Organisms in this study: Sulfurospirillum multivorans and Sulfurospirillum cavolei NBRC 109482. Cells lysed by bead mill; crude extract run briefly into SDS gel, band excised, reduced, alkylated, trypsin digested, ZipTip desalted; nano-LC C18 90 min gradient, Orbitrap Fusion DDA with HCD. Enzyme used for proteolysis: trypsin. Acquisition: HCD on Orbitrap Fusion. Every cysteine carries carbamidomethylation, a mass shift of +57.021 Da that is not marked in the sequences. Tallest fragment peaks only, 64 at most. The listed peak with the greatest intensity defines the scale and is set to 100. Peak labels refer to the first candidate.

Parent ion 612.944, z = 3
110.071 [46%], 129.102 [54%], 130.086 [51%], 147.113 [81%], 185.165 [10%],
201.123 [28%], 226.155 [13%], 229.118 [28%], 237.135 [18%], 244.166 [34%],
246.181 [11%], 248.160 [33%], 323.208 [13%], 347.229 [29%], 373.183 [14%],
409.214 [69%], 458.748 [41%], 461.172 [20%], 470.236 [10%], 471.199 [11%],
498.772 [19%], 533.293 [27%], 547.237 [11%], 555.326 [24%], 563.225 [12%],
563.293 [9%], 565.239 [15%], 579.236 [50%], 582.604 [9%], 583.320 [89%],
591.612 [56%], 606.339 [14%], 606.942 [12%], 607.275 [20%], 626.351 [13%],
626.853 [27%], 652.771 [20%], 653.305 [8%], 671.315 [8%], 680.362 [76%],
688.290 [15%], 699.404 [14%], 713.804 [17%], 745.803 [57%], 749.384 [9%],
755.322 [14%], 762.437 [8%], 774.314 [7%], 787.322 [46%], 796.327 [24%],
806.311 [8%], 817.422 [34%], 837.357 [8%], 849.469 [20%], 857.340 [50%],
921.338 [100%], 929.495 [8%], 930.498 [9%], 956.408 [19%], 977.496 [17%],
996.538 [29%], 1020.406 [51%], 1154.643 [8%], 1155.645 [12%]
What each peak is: 110.071 = immonium H; 129.102 = y1-H2O; 130.086 = y1-NH3; 147.113 = y1; 201.123 = internal-TV; 237.135 = internal-VH; 246.181 = y2; 347.229 = y3; 409.214 = y7²⁺; 458.748 = y8²⁺; 461.172 = b8²⁺; 471.199 = internal-HFAD; 533.293 = y5; 563.225 = b5; 579.236 = b10²⁺; 591.612 = precursor-CH4SO³⁺; 606.942 = precursor-H2O³⁺; 607.275 = precursor-NH3³⁺; 652.771 = b11²⁺; 680.362 = y6; 688.290 = b12²⁺; 745.803 = b13²⁺; 787.322 = b14-H2O²⁺; 796.327 = b14²⁺; 806.311 = b7; 817.422 = y7; 857.340 = b8-CH4SO; 921.338 = b8; 956.408 = b9-CH4SO; 1020.406 = b9
Putative peptide: M(+15.99)SRGDNEDVHFADTVK
P(correct): 0.99
Molecular formula: C75H117N23O29S
Matched intensity: 66%
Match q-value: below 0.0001
Neutral mass: 1835.810 Da
Likely also present: VEFSGTKLDTK (2+, m/z 612.83): 229.118 = b2; 248.160 = y2; 749.384 = b7; 762.437 = y7; 849.469 = y8; 977.496 = b9; 996.538 = y9